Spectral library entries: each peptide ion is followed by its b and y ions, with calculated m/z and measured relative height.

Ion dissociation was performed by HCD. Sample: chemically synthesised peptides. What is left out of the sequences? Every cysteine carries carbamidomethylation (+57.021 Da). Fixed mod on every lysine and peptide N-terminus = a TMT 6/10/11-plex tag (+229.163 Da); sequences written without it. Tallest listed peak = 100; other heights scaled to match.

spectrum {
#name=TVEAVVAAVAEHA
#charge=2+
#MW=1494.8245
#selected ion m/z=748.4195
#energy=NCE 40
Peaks
    m/z: 227.114; relInt: 80.0; ann: y2
    m/z: 331.218; relInt: 14.0; ann: b1
    m/z: 356.156; relInt: 11.0; ann: y3
    m/z: 427.194; relInt: 9.0; ann: y4
    m/z: 430.286; relInt: 13.0; ann: b2
    m/z: 526.262; relInt: 4.0; ann: y5
    m/z: 559.329; relInt: 33.0; ann: b3
    m/z: 597.299; relInt: 2.0; ann: y6
    m/z: 630.366; relInt: 63.0; ann: b4
    m/z: 729.434; relInt: 100.0; ann: b5
    m/z: 828.503; relInt: 48.0; ann: b6
    m/z: 899.540; relInt: 44.0; ann: b7
    m/z: 970.577; relInt: 36.0; ann: b8
    m/z: 1069.646; relInt: 7.0; ann: b9
    m/z: 1140.683; relInt: 4.0; ann: b10
    m/z: 1269.725; relInt: 2.0; ann: b11
}

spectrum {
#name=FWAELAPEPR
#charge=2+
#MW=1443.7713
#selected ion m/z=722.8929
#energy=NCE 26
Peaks
    m/z: 175.119; relInt: 4.0; ann: y1
    m/z: 272.172; relInt: 100.0; ann: y2
    m/z: 377.239; relInt: 16.0; ann: b1
    m/z: 498.267; relInt: 7.0; ann: y4
    m/z: 563.318; relInt: 8.0; ann: b2
    m/z: 569.304; relInt: 5.0; ann: y5
    m/z: 634.355; relInt: 5.0; ann: b3
    m/z: 682.388; relInt: 14.0; ann: y6
    m/z: 763.398; relInt: 17.0; ann: b4
    m/z: 811.431; relInt: 4.0; ann: y7
    m/z: 876.482; relInt: 11.0; ann: b5
    m/z: 882.468; relInt: 8.0; ann: y8
    m/z: 947.519; relInt: 24.0; ann: b6
    m/z: 1068.547; relInt: 13.0; ann: y9
    m/z: 1173.614; relInt: 40.0; ann: b8
}

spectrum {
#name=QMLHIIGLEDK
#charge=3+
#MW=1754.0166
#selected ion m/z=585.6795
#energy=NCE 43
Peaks
    m/z: 358.229; relInt: 24.0; ann: b1
    m/z: 370.210; relInt: 43.0; ann: b4²⁺
    m/z: 376.276; relInt: 33.0; ann: y1
    m/z: 426.752; relInt: 2.0; ann: b5²⁺
    m/z: 489.269; relInt: 53.0; ann: b2
    m/z: 491.303; relInt: 13.0; ann: y2
    m/z: 602.353; relInt: 100.0; ann: b3
    m/z: 620.345; relInt: 13.0; ann: y3
    m/z: 733.429; relInt: 4.0; ann: y4
    m/z: 739.412; relInt: 17.0; ann: b4
    m/z: 790.451; relInt: 20.0; ann: y5
    m/z: 903.535; relInt: 8.0; ann: y6
}

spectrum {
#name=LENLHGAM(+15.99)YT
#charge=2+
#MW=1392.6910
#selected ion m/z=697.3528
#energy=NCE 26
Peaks
    m/z: 283.129; relInt: 2.0; ann: y2
    m/z: 343.254; relInt: 2.0; ann: b1
    m/z: 418.745; relInt: 10.0; ann: b5²⁺
    m/z: 430.164; relInt: 7.0; ann: y3
    m/z: 447.256; relInt: 23.0; ann: b6²⁺
    m/z: 472.297; relInt: 3.0; ann: b2
    m/z: 482.774; relInt: 46.0; ann: b7²⁺
    m/z: 556.292; relInt: 100.0; ann: b8²⁺
    m/z: 558.223; relInt: 3.0; ann: y5
    m/z: 586.340; relInt: 6.0; ann: b3
    m/z: 637.824; relInt: 47.0; ann: b9²⁺
    m/z: 695.282; relInt: 6.0; ann: y6
    m/z: 699.424; relInt: 21.0; ann: b4
    m/z: 836.483; relInt: 31.0; ann: b5
    m/z: 893.504; relInt: 8.0; ann: b6
    m/z: 964.541; relInt: 11.0; ann: b7
    m/z: 1111.577; relInt: 1.0; ann: b8
}

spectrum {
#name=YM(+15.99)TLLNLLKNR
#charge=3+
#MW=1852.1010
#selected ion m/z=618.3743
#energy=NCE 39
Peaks
    m/z: 175.119; relInt: 51.4; ann: y1
    m/z: 289.162; relInt: 10.0; ann: y2
    m/z: 323.714; relInt: 2.9; ann: y3²⁺
    m/z: 380.256; relInt: 11.4; ann: y4²⁺
    m/z: 393.234; relInt: 37.1; ann: b1
    m/z: 436.798; relInt: 12.9; ann: y5²⁺
    m/z: 493.819; relInt: 15.7; ann: y6²⁺
    m/z: 540.269; relInt: 5.7; ann: b2
    m/z: 550.361; relInt: 15.7; ann: y7²⁺
    m/z: 606.903; relInt: 100.0; ann: y8²⁺
    m/z: 641.317; relInt: 24.3; ann: b3
    m/z: 646.420; relInt: 14.3; ann: y3
    m/z: 657.427; relInt: 22.9; ann: y9²⁺
    m/z: 754.401; relInt: 17.1; ann: b4
    m/z: 759.504; relInt: 18.6; ann: y4
    m/z: 782.980; relInt: 5.7; ann: b9²⁺
    m/z: 840.002; relInt: 7.1; ann: b10²⁺
    m/z: 867.485; relInt: 7.1; ann: b5
    m/z: 872.588; relInt: 5.7; ann: y5
    m/z: 981.528; relInt: 10.0; ann: b6
    m/z: 986.631; relInt: 17.1; ann: y6
    m/z: 1099.715; relInt: 8.6; ann: y7
}